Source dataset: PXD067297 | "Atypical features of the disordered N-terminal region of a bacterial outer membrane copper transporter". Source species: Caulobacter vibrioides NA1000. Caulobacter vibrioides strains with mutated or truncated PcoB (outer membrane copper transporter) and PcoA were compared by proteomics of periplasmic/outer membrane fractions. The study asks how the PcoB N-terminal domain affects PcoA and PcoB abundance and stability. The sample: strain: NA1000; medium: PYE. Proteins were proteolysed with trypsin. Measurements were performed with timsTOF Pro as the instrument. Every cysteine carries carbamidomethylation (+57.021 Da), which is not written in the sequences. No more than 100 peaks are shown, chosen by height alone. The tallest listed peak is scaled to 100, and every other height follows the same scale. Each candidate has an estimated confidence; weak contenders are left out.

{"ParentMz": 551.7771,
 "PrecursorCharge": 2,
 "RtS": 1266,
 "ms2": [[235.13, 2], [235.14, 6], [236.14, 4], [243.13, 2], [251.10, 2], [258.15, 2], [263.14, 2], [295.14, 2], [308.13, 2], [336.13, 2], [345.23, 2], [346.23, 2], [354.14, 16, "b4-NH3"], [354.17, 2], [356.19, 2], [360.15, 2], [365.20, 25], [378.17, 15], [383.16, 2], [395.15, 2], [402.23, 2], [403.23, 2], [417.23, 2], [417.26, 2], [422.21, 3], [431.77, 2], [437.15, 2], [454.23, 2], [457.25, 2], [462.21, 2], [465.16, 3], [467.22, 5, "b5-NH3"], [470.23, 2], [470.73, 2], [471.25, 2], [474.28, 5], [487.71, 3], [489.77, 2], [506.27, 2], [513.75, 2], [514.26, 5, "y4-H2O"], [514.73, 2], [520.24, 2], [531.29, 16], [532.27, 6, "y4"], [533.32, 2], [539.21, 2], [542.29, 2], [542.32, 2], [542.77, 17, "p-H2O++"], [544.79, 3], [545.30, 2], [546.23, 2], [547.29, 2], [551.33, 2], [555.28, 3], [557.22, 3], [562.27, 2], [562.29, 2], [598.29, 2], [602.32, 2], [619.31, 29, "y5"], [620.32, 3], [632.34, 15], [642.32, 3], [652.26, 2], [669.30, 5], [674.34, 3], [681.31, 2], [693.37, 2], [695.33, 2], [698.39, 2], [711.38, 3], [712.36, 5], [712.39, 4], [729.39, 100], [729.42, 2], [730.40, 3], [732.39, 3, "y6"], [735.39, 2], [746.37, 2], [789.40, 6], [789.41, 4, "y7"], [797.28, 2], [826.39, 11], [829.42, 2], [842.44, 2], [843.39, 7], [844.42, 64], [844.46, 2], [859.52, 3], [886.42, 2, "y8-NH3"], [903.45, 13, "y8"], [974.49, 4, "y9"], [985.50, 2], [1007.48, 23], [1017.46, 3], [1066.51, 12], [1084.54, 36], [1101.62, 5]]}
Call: QANGISDELR
Confidence: 0.99
Could also be: -
Modifications: none | Error: -1.6 ppm | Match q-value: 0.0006 | Protein: Polar localization protein TipN (tipN, A0A0H3C899) | Protein's organism: Caulobacter vibrioides | Neutral mass: 1101.540 Da | Residues whose order the peaks leave open: D7-R10